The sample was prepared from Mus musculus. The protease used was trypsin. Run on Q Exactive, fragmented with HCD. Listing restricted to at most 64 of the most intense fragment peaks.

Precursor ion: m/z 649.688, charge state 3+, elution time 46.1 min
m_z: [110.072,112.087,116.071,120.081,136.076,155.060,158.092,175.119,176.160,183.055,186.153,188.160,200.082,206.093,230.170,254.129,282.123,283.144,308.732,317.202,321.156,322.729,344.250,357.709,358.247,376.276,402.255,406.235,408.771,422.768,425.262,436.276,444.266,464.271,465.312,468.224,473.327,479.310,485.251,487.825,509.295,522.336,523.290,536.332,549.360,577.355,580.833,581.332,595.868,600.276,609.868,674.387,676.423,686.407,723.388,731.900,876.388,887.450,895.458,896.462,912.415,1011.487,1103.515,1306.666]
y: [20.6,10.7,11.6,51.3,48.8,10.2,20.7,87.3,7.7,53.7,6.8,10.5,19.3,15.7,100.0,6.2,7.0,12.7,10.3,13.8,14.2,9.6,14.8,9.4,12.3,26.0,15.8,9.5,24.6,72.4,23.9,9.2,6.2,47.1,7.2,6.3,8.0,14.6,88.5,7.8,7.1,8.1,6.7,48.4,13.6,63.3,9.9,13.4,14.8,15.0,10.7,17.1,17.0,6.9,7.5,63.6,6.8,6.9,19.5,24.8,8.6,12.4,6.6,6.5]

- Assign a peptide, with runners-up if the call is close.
  1) (+229.16)-GK(+229.16)AELNFEDFYR, fairly confident, 90%

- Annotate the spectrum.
  175.119: y1 +R; 485.251: y3 +FY; 600.276: y4 +D; 876.388: y6 +FE; 1103.515: y8 +LN; 322.729: b2 2+ +(+229.16)-GK(+229.16); 358.247: b3 2+ +A; 422.768: b4 2+ +E; 479.310: b5 2+ +L; 536.332: b6 2+ +N; 609.868: b7 2+ +F; 674.387: b8 2+ +E; 731.900: b9 2+ +D; 158.092: y1-NH3; 321.156: y2-NH3; 468.224: y3-NH3; 723.388: b9-NH3 2+; 112.087: Imm-R-NH3; 120.081: Imm-F; 136.076: Imm-Y; 230.170: tag ion